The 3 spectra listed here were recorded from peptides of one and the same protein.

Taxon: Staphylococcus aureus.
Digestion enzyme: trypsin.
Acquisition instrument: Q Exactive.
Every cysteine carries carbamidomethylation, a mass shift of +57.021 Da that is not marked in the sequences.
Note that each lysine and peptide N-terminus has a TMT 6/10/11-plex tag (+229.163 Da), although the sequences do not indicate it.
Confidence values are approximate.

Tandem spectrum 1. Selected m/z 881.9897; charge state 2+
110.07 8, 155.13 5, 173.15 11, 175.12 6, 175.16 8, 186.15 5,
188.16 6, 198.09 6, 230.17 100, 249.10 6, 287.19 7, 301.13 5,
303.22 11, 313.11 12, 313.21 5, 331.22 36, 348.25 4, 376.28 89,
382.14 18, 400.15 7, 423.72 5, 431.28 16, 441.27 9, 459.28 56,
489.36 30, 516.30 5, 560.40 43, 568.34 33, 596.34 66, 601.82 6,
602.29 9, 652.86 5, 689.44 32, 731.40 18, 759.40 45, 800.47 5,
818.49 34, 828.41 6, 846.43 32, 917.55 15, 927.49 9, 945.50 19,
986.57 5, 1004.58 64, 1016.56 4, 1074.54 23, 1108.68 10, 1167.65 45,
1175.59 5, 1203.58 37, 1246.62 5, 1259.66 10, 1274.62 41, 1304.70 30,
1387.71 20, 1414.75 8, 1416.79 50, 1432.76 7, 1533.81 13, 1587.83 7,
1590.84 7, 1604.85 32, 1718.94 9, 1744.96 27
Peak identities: 376.28 [y1] | 489.36 [y2] | 560.40 [y3] | 689.44 [y4] | 818.49 [y5] | 917.55 [y6] | 1004.58 [y7] | 1167.65 [y8] | 1304.70 [y9] | 652.86 [y9^2] | 1432.76 [y10] | 331.22 [b1] | 459.28 [b2] | 596.34 [b3] | 759.40 [b4] | 846.43 [b5] | 423.72 [b5^2] | 945.50 [b6] | 1074.54 [b7] | 1203.58 [b8] | 602.29 [b8^2] | 1274.62 [b9] | 1387.71 [b10] | 800.47 [y5-H2O] | 986.57 [y7-H2O] | 1414.75 [y10-H2O] | 441.27 [b2-H2O] | 828.41 [b5-H2O] | 927.49 [b6-H2O] | 303.22 [a1] | 431.28 [a2] | 568.34 [a3] | 731.40 [a4] | 1175.59 [a8] | 1246.62 [a9] | 301.13 [HY internal] | 110.07 [immonium H] | 230.17 [intact tag]
Sequence: TQHYSVEEAIK
Certainty: firm, 99%

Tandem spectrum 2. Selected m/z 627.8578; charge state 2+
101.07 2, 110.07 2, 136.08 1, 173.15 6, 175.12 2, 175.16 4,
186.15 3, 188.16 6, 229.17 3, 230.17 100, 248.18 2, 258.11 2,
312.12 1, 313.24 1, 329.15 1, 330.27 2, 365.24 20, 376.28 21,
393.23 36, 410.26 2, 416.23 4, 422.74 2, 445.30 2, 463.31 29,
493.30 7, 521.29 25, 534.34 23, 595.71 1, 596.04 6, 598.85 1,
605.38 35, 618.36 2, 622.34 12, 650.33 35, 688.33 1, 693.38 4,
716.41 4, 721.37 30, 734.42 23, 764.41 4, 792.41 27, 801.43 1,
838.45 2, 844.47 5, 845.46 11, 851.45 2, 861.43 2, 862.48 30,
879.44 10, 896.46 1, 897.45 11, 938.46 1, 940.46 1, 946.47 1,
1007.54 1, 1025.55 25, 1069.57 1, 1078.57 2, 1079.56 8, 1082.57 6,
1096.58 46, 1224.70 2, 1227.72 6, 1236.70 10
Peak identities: 376.28 [y1] | 463.31 [y2] | 534.34 [y3] | 605.38 [y4] | 734.42 [y5] | 862.48 [y6] | 393.23 [b1] | 521.29 [b2] | 650.33 [b3] | 721.37 [b4] | 792.41 [b5] | 879.44 [b6] | 445.30 [y2-H2O] | 716.41 [y5-H2O] | 844.47 [y6-H2O] | 845.46 [y6-NH3] | 422.74 [y6-H2O^2] | 861.43 [b6-H2O] | 365.24 [a1] | 493.30 [a2] | 622.34 [a3] | 693.38 [a4] | 764.41 [a5] | 851.45 [a6] | 258.11 [QE internal] | 329.15 [QEA internal] | 101.07 [immonium Q] | 136.08 [immonium Y] | 230.17 [intact tag]
Sequence: YQEAASK
Certainty: firm, 99%

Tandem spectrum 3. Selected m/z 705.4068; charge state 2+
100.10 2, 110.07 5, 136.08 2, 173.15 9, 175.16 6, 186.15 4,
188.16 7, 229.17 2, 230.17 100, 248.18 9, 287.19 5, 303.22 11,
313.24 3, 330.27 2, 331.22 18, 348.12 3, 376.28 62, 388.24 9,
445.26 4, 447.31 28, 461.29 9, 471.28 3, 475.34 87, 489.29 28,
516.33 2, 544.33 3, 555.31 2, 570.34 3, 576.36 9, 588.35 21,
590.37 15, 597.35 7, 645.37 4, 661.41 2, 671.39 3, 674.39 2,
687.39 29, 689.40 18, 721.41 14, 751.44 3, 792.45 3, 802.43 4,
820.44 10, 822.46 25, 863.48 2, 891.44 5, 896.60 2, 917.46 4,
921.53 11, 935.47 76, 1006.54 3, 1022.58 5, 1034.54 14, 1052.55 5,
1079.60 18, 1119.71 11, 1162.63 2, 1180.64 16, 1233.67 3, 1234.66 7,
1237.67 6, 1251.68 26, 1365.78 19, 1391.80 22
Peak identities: 376.28 [y1] | 475.34 [y2] | 590.37 [y3] | 721.41 [y4] | 822.46 [y5] | 921.53 [y6] | 1022.58 [y7] | 1079.60 [y8] | 331.22 [b1] | 388.24 [b2] | 489.29 [b3] | 588.35 [b4] | 689.40 [b5] | 820.44 [b6] | 935.47 [b7] | 1034.54 [b8] | 471.28 [b3-H2O] | 570.34 [b4-H2O] | 671.39 [b5-H2O] | 802.43 [b6-H2O] | 917.46 [b7-H2O] | 303.22 [a1] | 461.29 [a3] | 792.45 [a6] | 1006.54 [a8] | 348.12 [TMD internal] | 230.17 [intact tag]
Sequence: TGTVTMDVK
Certainty: firm, 99%

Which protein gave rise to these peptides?
Large ribosomal subunit protein uL1 (rplA, P66091).

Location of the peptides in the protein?
YQEAASK (8-14), TQHYSVEEAIK (18-28), TGTVTMDVK (142-150).

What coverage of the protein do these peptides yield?
Sequence coverage is 12% (27 of 230 residues).